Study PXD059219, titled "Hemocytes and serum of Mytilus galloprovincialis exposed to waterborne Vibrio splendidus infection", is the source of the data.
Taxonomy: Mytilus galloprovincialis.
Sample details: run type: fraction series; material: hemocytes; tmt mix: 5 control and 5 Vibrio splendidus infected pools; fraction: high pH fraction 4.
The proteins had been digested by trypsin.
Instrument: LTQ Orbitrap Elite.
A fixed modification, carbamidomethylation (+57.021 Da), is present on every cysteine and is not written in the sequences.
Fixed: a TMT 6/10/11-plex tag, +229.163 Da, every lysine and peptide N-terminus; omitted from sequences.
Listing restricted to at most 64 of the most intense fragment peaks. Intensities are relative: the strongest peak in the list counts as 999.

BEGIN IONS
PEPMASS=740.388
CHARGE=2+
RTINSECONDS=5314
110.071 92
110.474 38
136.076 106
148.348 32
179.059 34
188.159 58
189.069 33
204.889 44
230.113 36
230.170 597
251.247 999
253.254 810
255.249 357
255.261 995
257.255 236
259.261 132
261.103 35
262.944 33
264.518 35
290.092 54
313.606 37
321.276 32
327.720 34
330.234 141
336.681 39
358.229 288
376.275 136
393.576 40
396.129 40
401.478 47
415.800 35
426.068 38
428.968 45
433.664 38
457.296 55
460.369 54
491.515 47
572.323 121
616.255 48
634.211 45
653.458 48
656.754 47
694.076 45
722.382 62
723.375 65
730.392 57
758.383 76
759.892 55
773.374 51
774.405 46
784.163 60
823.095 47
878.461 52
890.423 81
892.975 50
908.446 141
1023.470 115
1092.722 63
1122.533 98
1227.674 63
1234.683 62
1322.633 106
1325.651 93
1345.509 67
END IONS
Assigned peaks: 230.170 [tag ion], 330.234 [a1], 358.229 [b1], 376.275 [y1], 457.296 [b2], 572.323 [b3], 722.382 [y3], 730.392 [a5], 758.383 [b5], 890.423 [y5-18], 908.446 [y5], 1023.470 [y6], 1122.533 [y7]
What it could be:
- QVDGECWK (prob. 0.95)
Mods: only the fixed ones
Formula: C59[13C]8H104N14[15N]2O19S
Calculated mass: 1478.7593 Da
Backbone bonds with an ion: 5 of 7
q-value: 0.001
Organism: Mytilus galloprovincialis
Neutral mass: 1478.761 Da
Residues the ladder does not order: G4-E5, C6-W7